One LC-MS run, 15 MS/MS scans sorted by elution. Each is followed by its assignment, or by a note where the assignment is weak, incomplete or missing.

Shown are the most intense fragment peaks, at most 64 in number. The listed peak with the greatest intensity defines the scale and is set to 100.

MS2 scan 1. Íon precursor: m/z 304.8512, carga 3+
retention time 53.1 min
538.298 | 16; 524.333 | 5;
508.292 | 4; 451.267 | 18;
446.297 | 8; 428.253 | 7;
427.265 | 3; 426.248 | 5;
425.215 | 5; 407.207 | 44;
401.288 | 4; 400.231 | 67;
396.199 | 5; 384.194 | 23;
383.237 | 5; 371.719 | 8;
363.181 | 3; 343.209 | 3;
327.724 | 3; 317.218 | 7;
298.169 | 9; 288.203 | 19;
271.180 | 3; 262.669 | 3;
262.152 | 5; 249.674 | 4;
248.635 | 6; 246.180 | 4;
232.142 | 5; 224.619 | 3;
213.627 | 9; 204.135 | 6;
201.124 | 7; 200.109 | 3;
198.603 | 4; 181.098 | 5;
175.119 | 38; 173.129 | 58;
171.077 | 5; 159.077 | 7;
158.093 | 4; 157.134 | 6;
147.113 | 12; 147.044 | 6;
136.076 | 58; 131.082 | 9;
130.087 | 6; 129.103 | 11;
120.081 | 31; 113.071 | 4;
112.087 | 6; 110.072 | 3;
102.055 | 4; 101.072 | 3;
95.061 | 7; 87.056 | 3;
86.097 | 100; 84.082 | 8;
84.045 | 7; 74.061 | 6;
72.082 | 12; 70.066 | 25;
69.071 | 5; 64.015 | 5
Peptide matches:
- [+57.0215]-NSRPLLR | 60%
Peak annotations: imm. P 70.07; imm. L/I 86.10; imm. N 87.06; imm. R-NH3 112.09; y1-NH3 158.09; y1 175.12; y4++ 249.67; y2-NH3 271.18; y2 288.20; y5++ 327.72; y3 401.29

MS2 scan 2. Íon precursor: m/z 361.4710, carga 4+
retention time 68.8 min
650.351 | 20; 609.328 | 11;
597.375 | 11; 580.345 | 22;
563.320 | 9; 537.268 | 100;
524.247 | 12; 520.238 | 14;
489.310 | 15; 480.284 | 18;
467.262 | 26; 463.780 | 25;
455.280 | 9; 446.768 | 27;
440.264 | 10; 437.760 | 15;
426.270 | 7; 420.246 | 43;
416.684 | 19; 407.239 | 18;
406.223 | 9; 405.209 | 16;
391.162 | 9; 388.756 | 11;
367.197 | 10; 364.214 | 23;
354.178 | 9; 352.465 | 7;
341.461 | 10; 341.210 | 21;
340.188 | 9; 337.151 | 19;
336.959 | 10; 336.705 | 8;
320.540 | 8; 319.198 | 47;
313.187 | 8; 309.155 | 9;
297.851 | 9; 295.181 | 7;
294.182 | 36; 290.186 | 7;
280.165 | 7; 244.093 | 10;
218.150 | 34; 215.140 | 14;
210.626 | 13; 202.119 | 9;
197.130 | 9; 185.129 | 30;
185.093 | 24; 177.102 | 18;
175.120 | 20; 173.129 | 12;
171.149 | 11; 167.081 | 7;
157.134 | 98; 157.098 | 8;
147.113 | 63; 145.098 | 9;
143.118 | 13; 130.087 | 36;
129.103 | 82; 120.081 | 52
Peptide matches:
- [+57.0215]-EGKLLKPSITTAK | 35%
Peak annotations: y1-H2O 129.10; y1-NH3 130.09; y1 147.11; y4++ 210.63; y2 218.15; b2 244.09; int(KPS) 313.19; y3 319.20; b3-H2O 354.18; y4 420.25; int(LKPS) 426.27; b8-H2O++ 446.77; b4-H2O 467.26; b5-H2O 580.35

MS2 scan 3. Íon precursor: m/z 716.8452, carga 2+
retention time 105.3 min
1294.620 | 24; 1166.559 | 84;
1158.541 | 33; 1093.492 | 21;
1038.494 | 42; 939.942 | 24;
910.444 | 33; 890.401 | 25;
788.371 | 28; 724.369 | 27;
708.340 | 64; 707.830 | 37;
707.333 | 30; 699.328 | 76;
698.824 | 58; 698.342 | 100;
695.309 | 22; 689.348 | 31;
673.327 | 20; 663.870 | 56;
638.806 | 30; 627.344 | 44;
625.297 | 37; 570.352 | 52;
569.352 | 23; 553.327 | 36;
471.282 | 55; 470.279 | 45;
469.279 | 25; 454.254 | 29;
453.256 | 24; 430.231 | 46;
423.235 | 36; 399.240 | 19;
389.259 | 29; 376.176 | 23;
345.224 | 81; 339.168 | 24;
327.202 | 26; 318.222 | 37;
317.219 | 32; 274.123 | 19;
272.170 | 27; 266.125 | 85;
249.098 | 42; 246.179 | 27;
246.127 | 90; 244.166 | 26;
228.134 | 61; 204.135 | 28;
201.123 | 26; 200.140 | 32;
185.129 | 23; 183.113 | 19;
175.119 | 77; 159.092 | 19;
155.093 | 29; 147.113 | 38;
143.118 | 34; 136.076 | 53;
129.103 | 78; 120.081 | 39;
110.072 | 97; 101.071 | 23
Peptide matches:
- HQQQWVSDTFR isolated at M+1 | 99%
Calculated monoisotopic mass: 1430.6691 Da
Peak annotations: imm. Q 101.07; imm. H 110.07; imm. F 120.08; imm. W 159.09; y1 175.12; b2-NH3 249.10; b2 266.13; b3-H2O 376.18; y3 423.24; y5 625.30; y10-H2O++ 638.81; precursor-H2O++ 707.33; precursor-NH3++ 707.83; y6 724.37; y7 910.44; y8 1038.49; y9 1166.56; y10 1294.62

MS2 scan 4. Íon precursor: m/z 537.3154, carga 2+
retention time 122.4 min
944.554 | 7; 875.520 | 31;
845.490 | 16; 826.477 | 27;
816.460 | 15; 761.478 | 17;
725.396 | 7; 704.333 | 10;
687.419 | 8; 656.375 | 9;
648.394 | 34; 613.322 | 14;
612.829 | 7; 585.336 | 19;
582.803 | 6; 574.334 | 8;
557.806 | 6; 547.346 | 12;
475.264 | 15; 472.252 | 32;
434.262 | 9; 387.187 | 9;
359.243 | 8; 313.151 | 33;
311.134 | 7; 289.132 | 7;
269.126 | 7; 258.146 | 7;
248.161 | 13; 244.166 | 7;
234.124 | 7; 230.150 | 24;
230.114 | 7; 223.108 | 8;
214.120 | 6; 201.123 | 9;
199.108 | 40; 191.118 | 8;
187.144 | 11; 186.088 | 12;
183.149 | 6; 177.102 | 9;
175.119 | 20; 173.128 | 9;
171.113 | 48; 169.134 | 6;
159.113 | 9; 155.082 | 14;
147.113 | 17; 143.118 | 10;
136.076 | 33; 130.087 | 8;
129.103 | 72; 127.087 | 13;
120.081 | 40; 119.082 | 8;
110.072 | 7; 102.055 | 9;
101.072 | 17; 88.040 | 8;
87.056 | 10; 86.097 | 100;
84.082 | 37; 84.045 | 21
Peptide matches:
- [+26.0157]-TANITLSVTK | 70%
Peak annotations: imm. K-NH3 84.08; imm. L/I 86.10; imm. N 87.06; y1-H2O 129.10; y1-NH3 130.09; y1 147.11; a2 171.11; b2 199.11; y2-H2O 230.15; y2 248.16; b3 313.15; y4 434.26; y5 547.35; y6 648.39; y7 761.48; y8 875.52

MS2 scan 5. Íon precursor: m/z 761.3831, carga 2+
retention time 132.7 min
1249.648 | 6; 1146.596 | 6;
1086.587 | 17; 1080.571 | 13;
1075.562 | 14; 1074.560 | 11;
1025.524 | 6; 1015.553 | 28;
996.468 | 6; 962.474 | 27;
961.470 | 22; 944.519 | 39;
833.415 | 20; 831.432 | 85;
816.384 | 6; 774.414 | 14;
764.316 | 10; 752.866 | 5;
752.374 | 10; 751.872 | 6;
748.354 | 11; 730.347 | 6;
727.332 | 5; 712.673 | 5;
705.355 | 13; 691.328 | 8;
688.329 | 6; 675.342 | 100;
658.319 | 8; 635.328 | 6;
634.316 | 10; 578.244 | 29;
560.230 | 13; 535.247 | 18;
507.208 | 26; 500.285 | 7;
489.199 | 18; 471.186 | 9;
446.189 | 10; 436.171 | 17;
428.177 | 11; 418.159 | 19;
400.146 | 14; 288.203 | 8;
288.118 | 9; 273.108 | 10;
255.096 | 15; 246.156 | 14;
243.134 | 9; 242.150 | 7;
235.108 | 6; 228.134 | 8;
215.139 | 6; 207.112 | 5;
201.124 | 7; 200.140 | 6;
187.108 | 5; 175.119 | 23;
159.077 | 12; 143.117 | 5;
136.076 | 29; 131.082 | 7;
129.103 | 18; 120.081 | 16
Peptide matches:
- [+42.0106]-ETYAALGVPTGSASR | 75%
Peak annotations: int(TG-CO) 131.08; imm. Y 136.08; int(TG) 159.08; y1 175.12; int(YA-CO) 207.11; int(YA) 235.11; int(ALG) 242.15; b2-H2O 255.10; b2 273.11; b3-H2O 418.16; b3 436.17; b4-H2O 489.20; b4 507.21; b5-H2O 560.23; b5 578.24; y7-NH3 658.32; y7 675.34; b6 691.33; b7-H2O 730.35; b7 748.35; precursor-H2O++ 752.37; precursor-NH3++ 752.87; y8 774.41; y9 831.43; y10 944.52; y11 1015.55; y12 1086.59; y13 1249.65

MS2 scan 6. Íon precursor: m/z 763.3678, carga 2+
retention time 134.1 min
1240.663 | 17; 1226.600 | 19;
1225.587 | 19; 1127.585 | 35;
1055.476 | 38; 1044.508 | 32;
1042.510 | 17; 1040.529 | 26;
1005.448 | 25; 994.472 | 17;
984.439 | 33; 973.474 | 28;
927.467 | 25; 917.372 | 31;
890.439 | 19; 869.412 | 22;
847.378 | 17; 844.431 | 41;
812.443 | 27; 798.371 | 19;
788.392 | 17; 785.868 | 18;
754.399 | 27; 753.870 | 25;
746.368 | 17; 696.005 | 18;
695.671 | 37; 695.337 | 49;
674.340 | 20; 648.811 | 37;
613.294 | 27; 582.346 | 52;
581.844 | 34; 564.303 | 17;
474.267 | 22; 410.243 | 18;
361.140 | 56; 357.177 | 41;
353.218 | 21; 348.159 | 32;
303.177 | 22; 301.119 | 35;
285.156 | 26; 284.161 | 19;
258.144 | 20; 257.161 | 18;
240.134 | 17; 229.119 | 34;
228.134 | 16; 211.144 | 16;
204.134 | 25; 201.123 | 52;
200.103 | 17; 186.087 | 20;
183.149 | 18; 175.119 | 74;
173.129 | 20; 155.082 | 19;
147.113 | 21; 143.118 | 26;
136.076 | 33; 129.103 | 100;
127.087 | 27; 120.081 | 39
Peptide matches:
- DLAGLADAHEELDR isolated at M+1 | 99%
Calculated monoisotopic mass: 1523.7216 Da
Peak annotations: y1 175.12; a2 201.12; b2 229.12; b4 357.18; y11++ 613.29; y12++ 648.81; precursor-H2O++ 753.87; y6 798.37; y7 869.41; y8 984.44; y9 1055.48; y11 1225.59; y11 M+1 1226.60

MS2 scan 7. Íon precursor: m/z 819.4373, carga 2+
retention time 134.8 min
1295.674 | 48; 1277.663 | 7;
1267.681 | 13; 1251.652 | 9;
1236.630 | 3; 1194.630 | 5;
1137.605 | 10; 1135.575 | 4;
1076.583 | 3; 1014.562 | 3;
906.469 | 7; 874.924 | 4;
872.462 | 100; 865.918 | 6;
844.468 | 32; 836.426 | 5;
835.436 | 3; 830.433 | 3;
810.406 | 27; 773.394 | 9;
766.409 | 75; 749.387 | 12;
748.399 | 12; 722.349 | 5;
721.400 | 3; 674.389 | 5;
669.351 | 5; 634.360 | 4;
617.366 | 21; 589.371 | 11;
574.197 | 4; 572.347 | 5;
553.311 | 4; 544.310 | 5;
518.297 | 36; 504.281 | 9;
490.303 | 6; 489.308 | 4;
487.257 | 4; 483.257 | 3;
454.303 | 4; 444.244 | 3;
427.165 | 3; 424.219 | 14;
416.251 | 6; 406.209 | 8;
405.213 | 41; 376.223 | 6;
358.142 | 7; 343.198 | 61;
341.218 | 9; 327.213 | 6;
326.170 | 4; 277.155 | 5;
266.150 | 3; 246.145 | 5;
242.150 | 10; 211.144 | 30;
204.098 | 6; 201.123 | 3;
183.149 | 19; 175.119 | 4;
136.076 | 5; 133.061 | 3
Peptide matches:
- [+57.0215]-RLPEGYVPPAGTPLN | 75%
Peak annotations: y1 133.06; imm. Y 136.08; int(LP-CO) 183.15; int(LP) 211.14; y2 246.15; int(PPA) 266.15; y3-NH3 326.17; b2 327.21; y3 343.20; int(PPAGT) 424.22; y4 444.24; y5-H2O 483.26; b4 553.31; y7 669.35; y8-H2O 748.40; y8-NH3 749.39; y8 766.41; b6 773.39; a7 844.47; b7 872.46; b10 1137.61; b11 1194.63; a12 1267.68; b12-H2O 1277.66; b12 1295.67

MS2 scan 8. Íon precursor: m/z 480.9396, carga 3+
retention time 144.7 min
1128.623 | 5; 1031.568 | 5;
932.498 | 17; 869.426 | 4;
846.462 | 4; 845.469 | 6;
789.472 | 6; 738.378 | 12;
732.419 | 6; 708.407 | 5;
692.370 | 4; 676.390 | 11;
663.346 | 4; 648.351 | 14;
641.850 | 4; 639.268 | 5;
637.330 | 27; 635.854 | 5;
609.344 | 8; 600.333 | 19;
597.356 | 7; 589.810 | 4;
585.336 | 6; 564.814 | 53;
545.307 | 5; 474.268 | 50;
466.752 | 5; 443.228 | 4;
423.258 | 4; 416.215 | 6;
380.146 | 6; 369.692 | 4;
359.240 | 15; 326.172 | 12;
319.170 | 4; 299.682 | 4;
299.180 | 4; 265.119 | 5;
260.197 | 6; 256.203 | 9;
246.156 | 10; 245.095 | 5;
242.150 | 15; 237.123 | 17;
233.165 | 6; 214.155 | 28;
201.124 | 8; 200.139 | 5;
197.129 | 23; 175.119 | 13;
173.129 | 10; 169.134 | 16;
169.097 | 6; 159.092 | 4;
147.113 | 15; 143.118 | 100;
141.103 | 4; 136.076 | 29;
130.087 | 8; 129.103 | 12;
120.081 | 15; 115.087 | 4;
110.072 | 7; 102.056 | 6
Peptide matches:
- [+57.0215]-LAAPVSHVWYLK | 80%
Peak annotations: imm. H 110.07; y1-H2O 129.10; y1-NH3 130.09; imm. Y 136.08; int(AP-CO) 141.10; a1 143.12; y1 147.11; imm. W 159.09; int(AP) 169.10; int(PV-CO) 169.13; int(PV) 197.13; a2 214.16; b2 242.15; y2 260.20; y3 423.26; y7++ 466.75; y9++ 564.81; y10++ 600.33; y4 609.34; y11++ 635.85; y5 708.41; y6 845.47; y7 932.50; y8 1031.57; y9 1128.62

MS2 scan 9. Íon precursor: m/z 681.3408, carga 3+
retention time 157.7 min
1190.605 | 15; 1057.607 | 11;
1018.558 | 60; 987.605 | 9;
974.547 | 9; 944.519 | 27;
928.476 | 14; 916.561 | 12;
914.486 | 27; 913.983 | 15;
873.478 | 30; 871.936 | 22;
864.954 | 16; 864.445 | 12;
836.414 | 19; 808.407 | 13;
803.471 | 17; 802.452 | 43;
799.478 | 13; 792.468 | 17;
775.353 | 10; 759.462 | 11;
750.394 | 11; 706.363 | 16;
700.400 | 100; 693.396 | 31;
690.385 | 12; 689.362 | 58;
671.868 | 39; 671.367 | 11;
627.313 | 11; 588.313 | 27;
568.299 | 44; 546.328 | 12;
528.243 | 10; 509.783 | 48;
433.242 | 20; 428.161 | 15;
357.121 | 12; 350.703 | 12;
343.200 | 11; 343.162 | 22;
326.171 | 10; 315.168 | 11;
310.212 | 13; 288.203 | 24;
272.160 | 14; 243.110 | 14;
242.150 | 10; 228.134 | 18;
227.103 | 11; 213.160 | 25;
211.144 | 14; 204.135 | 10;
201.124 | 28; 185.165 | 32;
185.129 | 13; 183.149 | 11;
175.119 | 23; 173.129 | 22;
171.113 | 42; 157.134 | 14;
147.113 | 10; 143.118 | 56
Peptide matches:
- GAEGAAAVAAAC[+57.0215]N[+0.9840]QVPSLDLR | 50%
- GAEGAAAVAAAC[+57.0215]NQ[+0.9840]VPSLDLR | 15%
- GAEGAAAVAAAC[+57.0215]NQVPSLDLR isolated at M+1 | 15%
The 1 Da shift has two readings: isotope or deamidation.
Peak annotations (top candidate): y1 175.12; y2 288.20; y6++ 350.70; b7 528.24; b8 627.31; y6 700.40; y7 799.48; y17++ 864.45; y17++ M+1 864.95

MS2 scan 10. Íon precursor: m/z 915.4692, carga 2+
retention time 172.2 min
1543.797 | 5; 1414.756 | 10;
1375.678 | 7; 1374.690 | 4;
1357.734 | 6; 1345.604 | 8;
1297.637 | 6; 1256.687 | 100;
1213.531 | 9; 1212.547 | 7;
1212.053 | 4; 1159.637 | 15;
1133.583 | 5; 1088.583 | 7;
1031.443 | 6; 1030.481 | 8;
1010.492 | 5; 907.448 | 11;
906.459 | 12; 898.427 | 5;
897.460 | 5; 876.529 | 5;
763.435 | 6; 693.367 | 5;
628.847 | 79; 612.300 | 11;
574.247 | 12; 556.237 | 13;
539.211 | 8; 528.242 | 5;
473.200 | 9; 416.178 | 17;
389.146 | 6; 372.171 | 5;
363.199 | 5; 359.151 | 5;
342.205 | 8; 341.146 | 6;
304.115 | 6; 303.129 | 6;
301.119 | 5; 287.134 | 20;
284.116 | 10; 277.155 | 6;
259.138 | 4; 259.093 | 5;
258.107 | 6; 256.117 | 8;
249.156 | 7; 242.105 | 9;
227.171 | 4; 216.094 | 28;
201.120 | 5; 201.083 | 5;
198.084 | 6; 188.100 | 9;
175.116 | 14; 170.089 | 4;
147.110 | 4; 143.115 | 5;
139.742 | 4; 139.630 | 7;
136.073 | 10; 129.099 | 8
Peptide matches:
- [+57.0215]-SAAEGTPPGELSSLLTSR | 70%
Peak annotations: int(AEG) 258.11; a3 259.14; b3 287.13; y3 363.20; b4 416.18; b5 473.20; b6-H2O 556.24; b6 574.25; y12++ 628.85; y7 763.44; precursor-H2O++ 906.46; y11 1159.64; y12 1256.69; y13 1357.73; y14 1414.76; y15 1543.80

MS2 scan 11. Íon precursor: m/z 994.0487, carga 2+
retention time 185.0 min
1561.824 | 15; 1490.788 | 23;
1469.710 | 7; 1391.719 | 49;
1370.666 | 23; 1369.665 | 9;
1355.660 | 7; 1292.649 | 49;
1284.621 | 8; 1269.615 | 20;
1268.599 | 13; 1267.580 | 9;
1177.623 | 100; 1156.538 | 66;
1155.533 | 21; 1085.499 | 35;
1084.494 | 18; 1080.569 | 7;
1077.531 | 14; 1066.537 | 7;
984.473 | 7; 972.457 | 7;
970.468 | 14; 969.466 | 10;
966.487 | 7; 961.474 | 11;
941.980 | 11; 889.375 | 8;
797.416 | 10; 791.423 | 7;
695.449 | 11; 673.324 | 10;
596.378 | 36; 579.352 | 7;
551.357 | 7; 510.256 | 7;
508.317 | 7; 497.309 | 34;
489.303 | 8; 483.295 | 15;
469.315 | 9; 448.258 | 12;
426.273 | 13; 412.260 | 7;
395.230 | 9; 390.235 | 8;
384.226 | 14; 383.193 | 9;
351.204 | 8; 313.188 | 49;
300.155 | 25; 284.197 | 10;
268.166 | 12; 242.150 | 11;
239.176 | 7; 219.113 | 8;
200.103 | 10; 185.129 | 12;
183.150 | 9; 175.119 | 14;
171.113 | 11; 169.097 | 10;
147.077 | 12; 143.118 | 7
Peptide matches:
- LAQLAVVDPGSFSNVVATAK | 99%
Calculated monoisotopic mass: 1986.0786 Da | Termini: one end was not made by the enzyme
Peak annotations: int(AV-CO) 143.12; int(AV) 171.11; b2 185.13; int(AQ) 200.10; int(QL) 242.15; int(LAV) 284.20; b3 313.19; int(AQLA) 384.23; y4 390.24; b4 426.27; a5 469.32; y5 489.30; b5 497.31; b6-NH3 579.35; b6 596.38; b7 695.45; y11 1080.57; y12 1177.62; y13 1292.65; y14 1391.72; y15 1490.79; y16 1561.82

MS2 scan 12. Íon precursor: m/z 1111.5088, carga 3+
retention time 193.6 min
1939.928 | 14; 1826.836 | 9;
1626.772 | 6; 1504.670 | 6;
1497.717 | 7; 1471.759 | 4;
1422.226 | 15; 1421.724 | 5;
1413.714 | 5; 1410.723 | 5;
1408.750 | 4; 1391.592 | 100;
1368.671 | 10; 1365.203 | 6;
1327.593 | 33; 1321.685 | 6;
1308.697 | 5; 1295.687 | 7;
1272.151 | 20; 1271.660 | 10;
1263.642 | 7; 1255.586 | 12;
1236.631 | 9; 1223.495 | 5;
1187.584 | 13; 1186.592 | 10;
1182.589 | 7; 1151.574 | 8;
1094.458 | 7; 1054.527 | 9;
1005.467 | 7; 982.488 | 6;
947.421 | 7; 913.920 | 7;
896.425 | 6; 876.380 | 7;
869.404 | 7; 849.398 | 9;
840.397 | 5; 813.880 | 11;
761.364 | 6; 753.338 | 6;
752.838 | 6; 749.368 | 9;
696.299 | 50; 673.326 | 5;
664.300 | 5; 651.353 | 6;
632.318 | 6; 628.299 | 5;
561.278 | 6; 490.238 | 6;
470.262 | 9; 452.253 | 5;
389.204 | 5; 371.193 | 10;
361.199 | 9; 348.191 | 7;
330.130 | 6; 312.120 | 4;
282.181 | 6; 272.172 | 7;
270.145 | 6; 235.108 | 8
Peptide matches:
- AYIYKN[+0.9840]DLGTDIEEAEIPAEM[+15.9949]ADEAAEWR isolated at M+2 | 90%
Calculated monoisotopic mass: 3329.4922 Da
Peak annotations: b2 235.11; int(IPA) 282.18; int(EEA-H2O) 312.12; int(EEA) 330.13; b3 348.19; y2 361.20; y3 490.24; y4 561.28; b11++ 628.30; y5 632.32; y12-CH4SO++ 664.30; y12++ 696.30; b13++ 749.37; y13++ 752.84; y13++ M+1 753.34; y6 761.36; b14++ 813.88; b15-H2O++ 840.40; b15++ 849.40; b7 869.40; y7 876.38; b16++ 913.92; y8 947.42; b8 982.49; y9 1094.46; y10 1223.50; b11 1255.59; y12-CH4SO 1327.59; b12 1368.67; y12 1391.59; b13 1497.72; y13 1504.67; b16 1826.84; b17 1939.93

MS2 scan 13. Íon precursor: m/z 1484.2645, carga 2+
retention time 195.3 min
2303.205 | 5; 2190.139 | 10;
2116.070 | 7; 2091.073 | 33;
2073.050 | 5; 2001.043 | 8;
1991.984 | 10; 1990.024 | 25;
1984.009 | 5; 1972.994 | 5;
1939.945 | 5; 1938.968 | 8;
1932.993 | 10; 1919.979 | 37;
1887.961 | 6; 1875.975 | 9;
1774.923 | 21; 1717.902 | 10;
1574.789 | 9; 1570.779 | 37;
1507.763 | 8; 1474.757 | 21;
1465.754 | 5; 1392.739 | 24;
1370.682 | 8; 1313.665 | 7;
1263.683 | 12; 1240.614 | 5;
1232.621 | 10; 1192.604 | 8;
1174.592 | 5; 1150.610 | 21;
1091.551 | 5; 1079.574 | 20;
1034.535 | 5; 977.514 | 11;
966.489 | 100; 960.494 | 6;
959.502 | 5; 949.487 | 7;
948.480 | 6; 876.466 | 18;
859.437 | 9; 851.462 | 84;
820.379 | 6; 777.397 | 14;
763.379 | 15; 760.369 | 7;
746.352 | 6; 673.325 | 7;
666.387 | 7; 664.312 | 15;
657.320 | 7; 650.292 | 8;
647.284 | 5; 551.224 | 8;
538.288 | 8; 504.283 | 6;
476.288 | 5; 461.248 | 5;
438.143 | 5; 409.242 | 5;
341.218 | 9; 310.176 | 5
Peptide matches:
- LINYC[+57.0215]LVTGGTGPLDELAIN[+0.9840]GQKEVYK isolated at M+1 | 90%
Calculated monoisotopic mass: 2965.5107 Da
Peak annotations: y2 310.18; b3 341.22; y3 409.24; int(NYC[+57.0215]) 438.14; a4 476.29; b4 504.28; y4 538.29; b5-NH3 647.28; b5 664.31; y5 666.39; b6-NH3 760.37; b6 777.40; y7 851.46; b7-NH3 859.44; b7 876.47; y8-H2O 948.48; y8-H2O M+1 949.49; b8-H2O 959.50; b8-NH3 960.49; y8 966.49; b8 977.51; b9 1034.54; y9 1079.57; b10 1091.55; y10 1150.61; b11-H2O 1174.59; b11 1192.60; y11 1263.68; y24++ 1313.67; y25++ 1370.68; y12 1392.74; precursor-H2O++ 1474.76; y13 1507.76; b15 1574.79; y15 1717.90; y16 1774.92; y17 1875.98; b18 1887.96; y18 1932.99; y19-NH3 1972.99; b19-NH3 1984.01; y19 1990.02; b19 2001.04; y20-H2O 2073.05; y20 2091.07; b20 2116.07; y21 2190.14; y22 2303.21

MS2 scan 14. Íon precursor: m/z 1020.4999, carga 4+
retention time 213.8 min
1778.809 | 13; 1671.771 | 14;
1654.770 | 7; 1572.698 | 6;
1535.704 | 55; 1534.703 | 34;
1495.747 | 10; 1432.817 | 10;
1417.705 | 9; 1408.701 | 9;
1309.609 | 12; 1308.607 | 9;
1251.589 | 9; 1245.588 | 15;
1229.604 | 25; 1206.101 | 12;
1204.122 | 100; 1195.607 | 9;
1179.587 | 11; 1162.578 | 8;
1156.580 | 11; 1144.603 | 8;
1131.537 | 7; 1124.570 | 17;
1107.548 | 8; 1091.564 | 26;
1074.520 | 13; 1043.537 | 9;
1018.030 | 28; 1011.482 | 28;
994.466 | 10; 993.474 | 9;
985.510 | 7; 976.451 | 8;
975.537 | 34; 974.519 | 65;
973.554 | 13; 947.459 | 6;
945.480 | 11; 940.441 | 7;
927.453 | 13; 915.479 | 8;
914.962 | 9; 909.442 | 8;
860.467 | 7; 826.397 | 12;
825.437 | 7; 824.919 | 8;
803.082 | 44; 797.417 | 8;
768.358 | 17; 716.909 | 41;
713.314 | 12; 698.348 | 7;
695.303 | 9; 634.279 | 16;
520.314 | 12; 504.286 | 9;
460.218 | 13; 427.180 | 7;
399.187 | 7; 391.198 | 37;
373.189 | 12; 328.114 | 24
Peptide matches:
- ALEGAQQASAFGNPDDVPQFSPMATDPLPQLDRPLMPR isolated at M+1 | 85%
Calculated monoisotopic mass: 4076.9724 Da
Peak annotations: int(PDD) 328.11; int(PQF) 373.19; int(PDDV) 427.18; int(PQFS) 460.22; b7 698.35; y12++ 716.91; y21+++ 803.08; y15++ 860.47; b10-H2O 909.44; b10 927.45; y17++ 974.52; y18++ 1018.03; b11 1074.52; y19++ 1091.56; b12 1131.54; y21-NH3++ 1195.61; y21++ 1204.12; b13 1245.59; y25-NH3++ 1408.70; y12 1432.82; b16 1572.70; b17 1671.77

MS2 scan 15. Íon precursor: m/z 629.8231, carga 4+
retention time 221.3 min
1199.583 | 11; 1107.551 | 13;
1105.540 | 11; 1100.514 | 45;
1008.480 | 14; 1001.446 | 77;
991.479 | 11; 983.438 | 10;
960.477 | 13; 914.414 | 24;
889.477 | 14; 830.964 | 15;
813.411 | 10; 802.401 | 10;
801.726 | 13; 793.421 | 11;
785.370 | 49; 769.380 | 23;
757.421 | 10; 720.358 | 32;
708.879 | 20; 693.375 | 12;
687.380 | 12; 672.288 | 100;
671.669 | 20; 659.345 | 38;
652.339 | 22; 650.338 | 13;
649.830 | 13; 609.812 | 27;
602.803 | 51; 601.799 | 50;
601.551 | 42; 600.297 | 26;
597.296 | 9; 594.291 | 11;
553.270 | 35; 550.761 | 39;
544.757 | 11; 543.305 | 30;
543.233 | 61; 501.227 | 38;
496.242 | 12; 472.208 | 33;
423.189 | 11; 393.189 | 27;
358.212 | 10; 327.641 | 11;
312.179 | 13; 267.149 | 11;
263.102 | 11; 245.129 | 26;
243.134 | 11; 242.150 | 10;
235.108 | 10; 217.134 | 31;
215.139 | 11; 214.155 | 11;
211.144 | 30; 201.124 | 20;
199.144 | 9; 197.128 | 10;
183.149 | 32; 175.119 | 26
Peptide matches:
- LPFFGEK[+57.0215]DLNVVVSELEAC[+57.0215]HR | 45%
- LPFFGEKD[+57.0215]LNVVVSELEAC[+57.0215]HR | 10%
- LPFFGE[+57.0215]KDLNVVVSELEAC[+57.0215]HR | 10%
The peaks do not settle the modification site.
Peak annotations (top candidate): y1 175.12; a2 183.15; int(VV) 199.14; b2 211.14; int(EL-CO) 215.14; int(PF-CO) 217.13; int(EL) 243.13; int(PF) 245.13; y2 312.18; y5-H2O++ 327.64; b3 358.21; y6++ 393.19; y3 472.21; b8++ 496.24; y8++ 501.23; y9++ 550.76; y10++ 600.30; y20++++ 601.55; y20++++ M+1 601.80; b10++ 609.81; y11++ 649.83; b11-H2O++ 650.34; b11++ 659.35; y5 672.29; b12++ 708.88; y18+++ 720.36; y19+++ 769.38; y6 785.37; b14-NH3++ 793.42; y20+++ 801.73; y7 914.41; y8-H2O 983.44; b8 991.48; y8 1001.45; y9 1100.51; y10 1199.58

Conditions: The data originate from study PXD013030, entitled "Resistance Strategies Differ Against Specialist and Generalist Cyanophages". The sample: organism: Synechococcus; treatment: cyanophage infection. The protein sample was treated with trypsin for digestion. Note that the data were acquired on Q Exactive with HCD fragmentation.